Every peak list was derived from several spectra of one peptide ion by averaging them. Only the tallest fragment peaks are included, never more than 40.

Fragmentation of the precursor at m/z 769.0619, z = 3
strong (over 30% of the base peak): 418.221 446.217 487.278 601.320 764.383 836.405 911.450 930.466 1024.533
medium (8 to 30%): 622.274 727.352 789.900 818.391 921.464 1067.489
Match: TSSGLPPSPGEGLTLFYNPAATK (90%)
Mods: none | Formula: C104H161N25O34 | Calculated mass: 2304.1638 Da | Bonds covered: 8 of 22
What each peak is: {"a5": 418.221, "b5": 446.217, "y5": 487.278, "y6": 601.320, "b8": 727.352, "y7": 764.383, "y15²⁺": 789.900, "y8": 911.450, "y18-H2O²⁺": 921.464, "y18²⁺": 930.466, "y9": 1024.533, "b12": 1067.489}

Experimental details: Source organism: Zea mays. Precursors were fragmented using CID.